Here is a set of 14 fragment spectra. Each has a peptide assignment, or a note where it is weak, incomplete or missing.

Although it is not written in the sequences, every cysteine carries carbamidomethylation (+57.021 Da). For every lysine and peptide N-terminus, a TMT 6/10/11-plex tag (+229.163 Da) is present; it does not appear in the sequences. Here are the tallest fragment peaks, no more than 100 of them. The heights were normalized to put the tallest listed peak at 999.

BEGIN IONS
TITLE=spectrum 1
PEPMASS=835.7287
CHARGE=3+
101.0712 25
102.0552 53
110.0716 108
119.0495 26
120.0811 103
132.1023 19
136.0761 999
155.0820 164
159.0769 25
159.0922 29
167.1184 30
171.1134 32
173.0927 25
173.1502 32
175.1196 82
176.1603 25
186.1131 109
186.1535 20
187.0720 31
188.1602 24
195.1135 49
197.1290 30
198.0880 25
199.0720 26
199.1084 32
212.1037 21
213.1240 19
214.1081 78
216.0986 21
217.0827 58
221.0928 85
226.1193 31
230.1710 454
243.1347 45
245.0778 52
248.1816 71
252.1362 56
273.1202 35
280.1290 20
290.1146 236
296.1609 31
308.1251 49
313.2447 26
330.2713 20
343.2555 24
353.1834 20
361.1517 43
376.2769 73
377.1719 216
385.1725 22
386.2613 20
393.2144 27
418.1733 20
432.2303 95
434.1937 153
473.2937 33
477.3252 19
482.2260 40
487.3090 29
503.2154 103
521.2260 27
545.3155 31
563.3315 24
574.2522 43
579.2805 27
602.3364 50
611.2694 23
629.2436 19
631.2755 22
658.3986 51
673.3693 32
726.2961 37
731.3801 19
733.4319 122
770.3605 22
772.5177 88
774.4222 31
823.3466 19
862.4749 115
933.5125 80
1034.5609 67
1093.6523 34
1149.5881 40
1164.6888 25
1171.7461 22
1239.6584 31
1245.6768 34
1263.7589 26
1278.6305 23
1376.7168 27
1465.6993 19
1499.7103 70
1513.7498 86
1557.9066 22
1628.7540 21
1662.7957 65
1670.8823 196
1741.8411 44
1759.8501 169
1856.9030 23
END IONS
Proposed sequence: unassigned

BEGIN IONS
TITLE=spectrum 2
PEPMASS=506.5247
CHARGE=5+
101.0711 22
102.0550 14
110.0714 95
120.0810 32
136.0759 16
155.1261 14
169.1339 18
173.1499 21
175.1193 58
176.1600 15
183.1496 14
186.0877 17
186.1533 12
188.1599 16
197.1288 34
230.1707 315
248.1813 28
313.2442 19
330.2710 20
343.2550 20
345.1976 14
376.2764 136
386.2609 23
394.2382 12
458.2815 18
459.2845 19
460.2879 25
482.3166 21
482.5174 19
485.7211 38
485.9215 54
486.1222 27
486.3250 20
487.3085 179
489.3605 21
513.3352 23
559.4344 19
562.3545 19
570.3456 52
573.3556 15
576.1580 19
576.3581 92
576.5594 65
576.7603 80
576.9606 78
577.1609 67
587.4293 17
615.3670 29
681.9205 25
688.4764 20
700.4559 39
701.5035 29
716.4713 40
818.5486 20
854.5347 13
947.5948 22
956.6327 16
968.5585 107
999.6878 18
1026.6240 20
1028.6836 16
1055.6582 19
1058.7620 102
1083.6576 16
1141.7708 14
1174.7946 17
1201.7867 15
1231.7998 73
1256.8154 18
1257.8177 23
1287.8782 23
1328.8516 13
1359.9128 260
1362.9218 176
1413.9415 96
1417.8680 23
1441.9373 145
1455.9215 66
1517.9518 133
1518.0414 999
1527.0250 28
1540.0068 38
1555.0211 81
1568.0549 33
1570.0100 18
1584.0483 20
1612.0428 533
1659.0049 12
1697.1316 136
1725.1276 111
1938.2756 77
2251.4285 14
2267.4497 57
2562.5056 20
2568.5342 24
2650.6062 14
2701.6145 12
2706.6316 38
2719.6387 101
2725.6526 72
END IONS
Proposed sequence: unidentified

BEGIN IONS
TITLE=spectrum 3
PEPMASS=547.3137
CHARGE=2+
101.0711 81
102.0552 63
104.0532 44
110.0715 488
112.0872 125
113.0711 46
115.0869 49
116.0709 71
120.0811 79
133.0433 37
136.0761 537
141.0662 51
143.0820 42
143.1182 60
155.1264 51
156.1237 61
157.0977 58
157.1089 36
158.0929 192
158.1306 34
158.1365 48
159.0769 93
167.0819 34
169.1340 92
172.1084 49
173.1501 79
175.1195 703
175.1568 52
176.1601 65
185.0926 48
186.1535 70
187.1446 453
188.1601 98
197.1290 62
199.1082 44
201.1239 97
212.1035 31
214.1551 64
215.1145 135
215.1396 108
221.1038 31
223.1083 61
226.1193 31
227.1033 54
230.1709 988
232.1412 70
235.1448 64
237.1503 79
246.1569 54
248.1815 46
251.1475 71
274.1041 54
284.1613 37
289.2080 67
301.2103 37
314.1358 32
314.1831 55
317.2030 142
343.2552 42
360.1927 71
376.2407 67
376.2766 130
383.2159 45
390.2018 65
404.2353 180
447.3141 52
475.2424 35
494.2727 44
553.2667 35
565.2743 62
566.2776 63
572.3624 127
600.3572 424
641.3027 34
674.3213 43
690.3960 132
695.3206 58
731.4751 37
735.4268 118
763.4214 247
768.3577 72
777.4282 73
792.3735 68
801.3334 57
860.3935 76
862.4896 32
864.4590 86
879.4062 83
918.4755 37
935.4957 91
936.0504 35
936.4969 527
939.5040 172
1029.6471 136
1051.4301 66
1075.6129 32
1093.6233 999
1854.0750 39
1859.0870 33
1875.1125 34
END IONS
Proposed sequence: SSPVYVGR (medium, 75%)
Peak annotations: 112.09 [immonium R-NH3]; 136.08 [immonium Y]; 157.11 [y1-H2O+]; 158.09 [y1-NH3+]; 175.12 [y1+]; 215.11 [y2-NH3+]; 230.17 [intact tag]; 232.14 [y2+]; 284.16 [SPV internal]; 289.21 [a1+]; 314.18 [y3-NH3+]; 317.20 [b1+]; 360.19 [PVY internal]; 376.24 [a2+]; 404.24 [b2+]; 494.27 [y4+]; 572.36 [a4+]; 600.36 [b4+]; 690.40 [y6+]; 735.43 [a5+]; 763.42 [b5+]; 777.43 [y7+]; 862.49 [b6+]; 1093.62 [parent+]

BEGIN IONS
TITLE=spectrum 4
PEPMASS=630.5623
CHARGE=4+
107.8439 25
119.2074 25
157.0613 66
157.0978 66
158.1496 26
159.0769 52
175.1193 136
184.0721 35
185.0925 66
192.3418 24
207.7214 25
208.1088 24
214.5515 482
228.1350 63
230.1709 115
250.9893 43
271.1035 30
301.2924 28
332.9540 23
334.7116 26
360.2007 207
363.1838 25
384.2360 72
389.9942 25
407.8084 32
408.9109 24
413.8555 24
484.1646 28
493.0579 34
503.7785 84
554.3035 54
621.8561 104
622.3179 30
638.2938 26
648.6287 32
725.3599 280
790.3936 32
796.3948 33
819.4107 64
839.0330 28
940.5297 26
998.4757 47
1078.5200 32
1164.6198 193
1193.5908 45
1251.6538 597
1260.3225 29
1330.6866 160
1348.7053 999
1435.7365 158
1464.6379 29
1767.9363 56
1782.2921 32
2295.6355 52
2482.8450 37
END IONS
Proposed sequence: no peptide assigned

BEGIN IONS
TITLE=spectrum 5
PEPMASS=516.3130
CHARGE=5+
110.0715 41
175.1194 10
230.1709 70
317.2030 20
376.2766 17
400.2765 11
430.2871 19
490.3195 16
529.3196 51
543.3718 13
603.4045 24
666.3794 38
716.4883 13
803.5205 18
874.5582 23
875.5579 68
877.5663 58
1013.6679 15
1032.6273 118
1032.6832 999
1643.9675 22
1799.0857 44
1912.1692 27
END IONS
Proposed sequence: SLESINSRLQLVMKSGK (low, 60%)
Peak annotations: 230.17 [intact tag]; 317.20 [b1+]; 376.28 [y1+]; 430.29 [b2+]

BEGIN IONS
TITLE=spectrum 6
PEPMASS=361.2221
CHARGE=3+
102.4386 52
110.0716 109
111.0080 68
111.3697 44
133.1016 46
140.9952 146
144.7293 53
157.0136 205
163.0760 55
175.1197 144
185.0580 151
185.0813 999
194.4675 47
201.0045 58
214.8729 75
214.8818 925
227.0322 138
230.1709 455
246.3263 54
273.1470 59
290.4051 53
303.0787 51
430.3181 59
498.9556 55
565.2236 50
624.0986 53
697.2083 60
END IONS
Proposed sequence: unidentified

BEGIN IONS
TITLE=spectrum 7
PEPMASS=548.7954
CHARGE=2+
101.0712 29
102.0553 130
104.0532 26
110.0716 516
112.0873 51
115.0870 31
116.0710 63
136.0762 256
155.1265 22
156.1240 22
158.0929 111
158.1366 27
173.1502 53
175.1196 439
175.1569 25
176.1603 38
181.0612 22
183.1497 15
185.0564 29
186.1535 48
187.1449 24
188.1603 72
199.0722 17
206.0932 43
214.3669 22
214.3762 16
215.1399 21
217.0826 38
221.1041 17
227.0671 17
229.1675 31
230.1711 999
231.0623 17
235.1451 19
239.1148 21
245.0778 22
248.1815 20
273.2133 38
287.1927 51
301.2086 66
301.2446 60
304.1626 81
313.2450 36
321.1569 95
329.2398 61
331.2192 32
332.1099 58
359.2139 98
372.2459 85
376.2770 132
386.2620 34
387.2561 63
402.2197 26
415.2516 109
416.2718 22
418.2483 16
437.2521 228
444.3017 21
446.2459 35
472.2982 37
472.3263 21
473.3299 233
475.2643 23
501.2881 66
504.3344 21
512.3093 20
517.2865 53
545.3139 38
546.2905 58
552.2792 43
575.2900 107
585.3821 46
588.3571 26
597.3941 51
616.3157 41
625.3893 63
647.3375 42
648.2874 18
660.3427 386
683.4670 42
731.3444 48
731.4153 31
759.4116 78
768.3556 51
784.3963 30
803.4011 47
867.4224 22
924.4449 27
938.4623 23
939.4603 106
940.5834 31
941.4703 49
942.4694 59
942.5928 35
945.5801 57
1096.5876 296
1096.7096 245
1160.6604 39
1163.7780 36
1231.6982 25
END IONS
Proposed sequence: VSEDVYR (medium, 65%)
Peak annotations: 102.06 [immonium E]; 112.09 [immonium R-NH3]; 136.08 [immonium Y]; 158.09 [y1-NH3+]; 175.12 [y1+]; 230.17 [intact tag]; 301.24 [a1+]; 321.16 [y2-NH3+]; 329.24 [b1+]; 332.11 [SED internal]; 416.27 [b2+]; 437.25 [y3+]; 545.31 [b3+]; 552.28 [y4+]; 660.34 [b4+]; 731.42 [a5+]; 759.41 [b5+]; 768.36 [y6+]; 1096.59 [parent+]

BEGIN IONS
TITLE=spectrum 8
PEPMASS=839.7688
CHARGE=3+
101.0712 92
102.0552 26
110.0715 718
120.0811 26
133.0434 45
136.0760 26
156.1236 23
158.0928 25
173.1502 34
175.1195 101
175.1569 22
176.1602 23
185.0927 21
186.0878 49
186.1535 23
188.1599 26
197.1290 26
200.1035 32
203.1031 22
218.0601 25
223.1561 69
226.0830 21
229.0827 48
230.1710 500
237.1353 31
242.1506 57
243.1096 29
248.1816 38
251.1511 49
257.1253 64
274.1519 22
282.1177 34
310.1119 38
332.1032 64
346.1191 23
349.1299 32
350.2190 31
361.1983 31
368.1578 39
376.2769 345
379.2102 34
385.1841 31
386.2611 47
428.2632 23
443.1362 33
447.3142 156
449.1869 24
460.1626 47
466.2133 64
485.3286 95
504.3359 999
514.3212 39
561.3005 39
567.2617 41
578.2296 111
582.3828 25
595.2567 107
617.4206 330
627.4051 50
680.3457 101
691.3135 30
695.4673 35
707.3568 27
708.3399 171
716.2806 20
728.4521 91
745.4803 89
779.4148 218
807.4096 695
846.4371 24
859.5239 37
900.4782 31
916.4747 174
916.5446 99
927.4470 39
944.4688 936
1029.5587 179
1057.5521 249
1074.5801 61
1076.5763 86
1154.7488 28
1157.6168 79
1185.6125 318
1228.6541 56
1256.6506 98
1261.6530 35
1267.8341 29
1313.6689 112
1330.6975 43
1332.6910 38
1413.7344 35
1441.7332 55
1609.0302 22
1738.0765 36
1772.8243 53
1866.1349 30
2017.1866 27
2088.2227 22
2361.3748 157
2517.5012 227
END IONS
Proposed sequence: none found

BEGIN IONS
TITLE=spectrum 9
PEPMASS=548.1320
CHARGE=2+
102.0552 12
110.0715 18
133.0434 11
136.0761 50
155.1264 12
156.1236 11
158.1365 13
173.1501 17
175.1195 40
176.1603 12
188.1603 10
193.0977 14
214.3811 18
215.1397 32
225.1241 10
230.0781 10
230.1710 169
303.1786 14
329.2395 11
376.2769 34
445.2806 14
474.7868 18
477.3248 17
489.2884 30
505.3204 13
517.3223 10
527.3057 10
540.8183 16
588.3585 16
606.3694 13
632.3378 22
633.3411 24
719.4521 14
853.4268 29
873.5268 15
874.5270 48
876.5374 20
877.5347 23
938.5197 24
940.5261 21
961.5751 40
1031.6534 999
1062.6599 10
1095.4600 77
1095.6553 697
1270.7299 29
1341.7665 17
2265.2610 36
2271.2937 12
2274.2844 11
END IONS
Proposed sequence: unidentified

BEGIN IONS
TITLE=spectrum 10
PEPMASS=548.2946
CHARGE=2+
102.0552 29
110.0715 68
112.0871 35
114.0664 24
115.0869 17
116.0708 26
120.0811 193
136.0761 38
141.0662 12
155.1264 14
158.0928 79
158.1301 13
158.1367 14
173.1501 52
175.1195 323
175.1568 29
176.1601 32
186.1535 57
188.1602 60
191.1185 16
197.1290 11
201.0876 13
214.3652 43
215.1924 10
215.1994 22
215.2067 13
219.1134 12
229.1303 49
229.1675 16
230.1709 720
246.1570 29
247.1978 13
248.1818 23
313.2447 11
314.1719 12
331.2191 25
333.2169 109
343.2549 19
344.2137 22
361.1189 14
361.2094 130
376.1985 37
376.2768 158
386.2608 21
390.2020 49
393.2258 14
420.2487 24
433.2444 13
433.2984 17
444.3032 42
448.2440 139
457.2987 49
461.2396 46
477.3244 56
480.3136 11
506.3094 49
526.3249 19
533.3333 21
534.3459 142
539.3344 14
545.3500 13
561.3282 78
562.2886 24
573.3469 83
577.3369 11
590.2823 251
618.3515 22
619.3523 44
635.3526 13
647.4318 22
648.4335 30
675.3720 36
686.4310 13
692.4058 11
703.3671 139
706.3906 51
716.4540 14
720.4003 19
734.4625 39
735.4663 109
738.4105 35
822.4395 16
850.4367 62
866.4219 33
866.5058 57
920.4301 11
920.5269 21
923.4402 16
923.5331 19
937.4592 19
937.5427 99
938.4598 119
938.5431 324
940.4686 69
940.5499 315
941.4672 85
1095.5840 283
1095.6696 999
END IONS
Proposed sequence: CAEIFAR (fairly high, 85%)
Chemical formula: C45[13C]4H79N12[15N]O13S
Peak annotations: 102.06 [immonium E]; 112.09 [immonium R-NH3]; 120.08 [immonium F]; 158.09 [y1-NH3+]; 175.12 [y1+]; 229.13 [y2-NH3+]; 230.17 [intact tag]; 246.16 [y2+]; 314.17 [AEI internal]; 376.20 [y3-NH3+]; 390.20 [b1+]; 393.23 [y3+]; 433.24 [a2+]; 461.24 [b2+]; 506.31 [y4+]; 562.29 [a3+]; 590.28 [b3+]; 635.35 [y5+]; 675.37 [a4+]; 703.37 [b4+]; 706.39 [y6+]; 822.44 [a5+]; 850.44 [b5+]; 1095.58 [parent+]

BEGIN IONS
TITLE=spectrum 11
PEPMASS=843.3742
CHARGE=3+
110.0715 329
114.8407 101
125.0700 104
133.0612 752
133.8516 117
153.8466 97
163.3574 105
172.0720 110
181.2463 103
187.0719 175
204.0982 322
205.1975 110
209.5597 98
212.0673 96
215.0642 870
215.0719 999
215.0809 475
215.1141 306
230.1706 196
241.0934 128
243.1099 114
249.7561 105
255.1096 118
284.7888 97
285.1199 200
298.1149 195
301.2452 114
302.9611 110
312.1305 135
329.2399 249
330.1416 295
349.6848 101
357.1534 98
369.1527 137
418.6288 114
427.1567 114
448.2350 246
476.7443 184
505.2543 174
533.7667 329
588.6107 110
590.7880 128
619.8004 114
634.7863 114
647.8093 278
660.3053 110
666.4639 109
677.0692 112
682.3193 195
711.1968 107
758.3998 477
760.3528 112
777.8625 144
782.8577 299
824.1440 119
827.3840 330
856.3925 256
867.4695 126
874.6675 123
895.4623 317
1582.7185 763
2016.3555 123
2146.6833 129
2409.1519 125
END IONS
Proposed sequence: no reliable match

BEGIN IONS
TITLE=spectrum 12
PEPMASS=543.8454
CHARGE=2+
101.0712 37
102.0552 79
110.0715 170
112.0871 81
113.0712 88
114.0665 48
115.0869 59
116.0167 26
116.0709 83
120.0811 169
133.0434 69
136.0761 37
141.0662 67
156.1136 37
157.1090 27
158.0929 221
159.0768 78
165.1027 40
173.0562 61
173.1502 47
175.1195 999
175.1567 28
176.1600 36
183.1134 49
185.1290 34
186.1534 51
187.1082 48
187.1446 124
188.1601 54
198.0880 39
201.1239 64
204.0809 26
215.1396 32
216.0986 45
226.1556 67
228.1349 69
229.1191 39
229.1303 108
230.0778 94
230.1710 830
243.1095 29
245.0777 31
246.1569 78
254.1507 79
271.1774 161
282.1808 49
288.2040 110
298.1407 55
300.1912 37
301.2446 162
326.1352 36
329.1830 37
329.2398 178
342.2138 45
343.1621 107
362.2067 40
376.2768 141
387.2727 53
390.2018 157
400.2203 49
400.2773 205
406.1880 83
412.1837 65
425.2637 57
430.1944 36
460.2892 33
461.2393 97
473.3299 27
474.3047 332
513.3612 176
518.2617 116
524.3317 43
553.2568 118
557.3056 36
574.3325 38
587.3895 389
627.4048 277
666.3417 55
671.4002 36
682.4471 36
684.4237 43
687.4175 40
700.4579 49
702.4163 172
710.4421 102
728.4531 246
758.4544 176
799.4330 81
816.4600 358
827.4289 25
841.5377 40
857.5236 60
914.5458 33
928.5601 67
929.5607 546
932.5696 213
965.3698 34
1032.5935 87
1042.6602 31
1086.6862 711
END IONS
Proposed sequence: VALNTLAR (fairly high, 90%)
Chemical formula: C45[13C]4H88N13[15N]O13
Peak annotations: 112.09 [immonium R-NH3]; 157.11 [y1-H2O+]; 158.09 [y1-NH3+]; 175.12 [y1+]; 229.13 [y2-NH3+]; 230.17 [intact tag]; 246.16 [y2+]; 301.24 [a1+]; 329.18 [LNT internal]; 329.24 [b1+]; 342.21 [y3-NH3+]; 400.22 [ALNT internal]; 400.28 [b2+]; 460.29 [y4+]; 513.36 [b3+]; 557.31 [y5-NH3+]; 574.33 [y5+]; 627.40 [b4+]; 687.42 [y6+]; 700.46 [a5+]; 710.44 [b5-H2O+]; 728.45 [b5+]; 758.45 [y7+]; 841.54 [b6+]; 1086.69 [parent+]

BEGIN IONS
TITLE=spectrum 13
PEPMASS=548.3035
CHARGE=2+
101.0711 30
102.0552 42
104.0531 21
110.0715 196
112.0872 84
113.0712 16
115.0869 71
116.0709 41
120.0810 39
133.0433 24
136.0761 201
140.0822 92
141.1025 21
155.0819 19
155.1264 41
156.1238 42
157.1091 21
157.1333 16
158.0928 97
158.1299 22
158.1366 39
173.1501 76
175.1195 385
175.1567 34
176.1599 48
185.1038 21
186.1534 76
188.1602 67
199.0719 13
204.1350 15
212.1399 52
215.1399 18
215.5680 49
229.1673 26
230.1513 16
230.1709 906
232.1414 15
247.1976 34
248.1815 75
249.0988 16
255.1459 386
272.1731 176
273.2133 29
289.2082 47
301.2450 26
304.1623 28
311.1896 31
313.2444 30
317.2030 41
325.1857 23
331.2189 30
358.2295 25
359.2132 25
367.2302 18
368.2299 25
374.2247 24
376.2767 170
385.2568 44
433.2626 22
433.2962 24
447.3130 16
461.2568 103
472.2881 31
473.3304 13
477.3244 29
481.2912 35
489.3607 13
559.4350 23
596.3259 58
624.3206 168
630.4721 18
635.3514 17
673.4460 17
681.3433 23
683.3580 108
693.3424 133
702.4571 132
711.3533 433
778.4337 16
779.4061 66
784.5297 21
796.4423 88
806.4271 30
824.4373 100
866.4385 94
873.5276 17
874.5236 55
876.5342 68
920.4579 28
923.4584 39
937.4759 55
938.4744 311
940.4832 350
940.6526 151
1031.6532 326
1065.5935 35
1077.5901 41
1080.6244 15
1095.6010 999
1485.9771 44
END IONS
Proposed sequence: SGSYSLPR (fairly high, 95%)
Chemical formula: C45[13C]4H79N12[15N]O15
Peak annotations: 112.09 [immonium R-NH3]; 136.08 [immonium Y]; 157.11 [y1-H2O+]; 158.09 [y1-NH3+]; 175.12 [y1+]; 230.17 [intact tag]; 255.15 [y2-NH3+]; 272.17 [y2+]; 289.21 [a1+]; 317.20 [b1+]; 368.23 [y3-NH3+]; 374.22 [b2+]; 385.26 [y3+]; 433.26 [a3+]; 461.26 [b3+]; 472.29 [y4+]; 596.33 [a4+]; 624.32 [b4+]; 635.35 [y5+]; 683.36 [a5+]; 693.34 [b5-H2O+]; 711.35 [b5+]; 779.41 [y7+]; 796.44 [a6+]; 806.43 [b6-H2O+]; 824.44 [b6+]; 1095.60 [parent+]

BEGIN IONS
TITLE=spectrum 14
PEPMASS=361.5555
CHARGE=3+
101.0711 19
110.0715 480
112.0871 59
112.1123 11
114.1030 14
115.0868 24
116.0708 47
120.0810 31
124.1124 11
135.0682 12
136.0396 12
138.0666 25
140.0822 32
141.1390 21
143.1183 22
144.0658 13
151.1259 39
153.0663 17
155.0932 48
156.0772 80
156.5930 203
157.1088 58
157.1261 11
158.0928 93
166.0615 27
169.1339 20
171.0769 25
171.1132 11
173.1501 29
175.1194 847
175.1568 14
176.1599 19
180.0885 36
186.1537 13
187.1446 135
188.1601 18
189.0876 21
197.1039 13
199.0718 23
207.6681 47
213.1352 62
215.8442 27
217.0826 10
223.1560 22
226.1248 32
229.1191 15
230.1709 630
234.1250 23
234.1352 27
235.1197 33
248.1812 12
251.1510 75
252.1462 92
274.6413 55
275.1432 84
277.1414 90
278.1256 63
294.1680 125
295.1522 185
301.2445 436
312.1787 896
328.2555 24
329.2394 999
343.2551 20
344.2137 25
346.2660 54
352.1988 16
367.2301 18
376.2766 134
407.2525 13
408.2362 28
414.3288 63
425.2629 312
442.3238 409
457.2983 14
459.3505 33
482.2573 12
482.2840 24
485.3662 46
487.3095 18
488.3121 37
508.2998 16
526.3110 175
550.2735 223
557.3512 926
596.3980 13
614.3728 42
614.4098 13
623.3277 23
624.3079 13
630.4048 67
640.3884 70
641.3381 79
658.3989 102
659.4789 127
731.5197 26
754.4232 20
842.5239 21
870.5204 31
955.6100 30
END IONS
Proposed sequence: VIDTLHR (fairly high, 90%)
Chemical formula: C45[13C]4H84N13[15N]O13
Peak annotations: 110.07 [immonium H]; 112.09 [immonium R-NH3]; 156.59 [y2++]; 157.11 [y1-H2O+]; 158.09 [y1-NH3+]; 175.12 [y1+]; 189.09 [DT-CO internal]; 199.07 [DT-H2O internal]; 213.14 [y3++]; 217.08 [DT internal]; 223.16 [LH-CO internal]; 229.12 [ID internal]; 230.17 [intact tag]; 251.15 [LH internal]; 252.15 [y6+++]; 294.17 [y2-H2O+]; 295.15 [y2-NH3+]; 301.24 [a1+]; 312.18 [y2+]; 329.24 [b1+]; 352.20 [TLH internal]; 407.25 [y3-H2O+]; 408.24 [y3-NH3+]; 414.33 [a2+]; 425.26 [y3+]; 442.32 [b2+]; 508.30 [y4-H2O+]; 526.31 [y4+]; 557.35 [b3+]; 623.33 [y5-H2O+]; 624.31 [y5-NH3+]; 630.40 [a4+]; 640.39 [b4-H2O+]; 641.34 [y5+]; 658.40 [b4+]; 754.42 [y6+]

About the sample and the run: Biological source: Homo sapiens. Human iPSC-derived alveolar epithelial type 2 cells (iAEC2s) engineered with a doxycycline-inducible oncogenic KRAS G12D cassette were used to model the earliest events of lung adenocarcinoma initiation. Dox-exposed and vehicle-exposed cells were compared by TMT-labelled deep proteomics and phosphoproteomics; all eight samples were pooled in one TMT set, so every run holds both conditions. Enzyme used for proteolysis: trypsin. The instrument was Q Exactive HF-X. Fragments with a clear isotope pattern were recalculated as singly charged ions.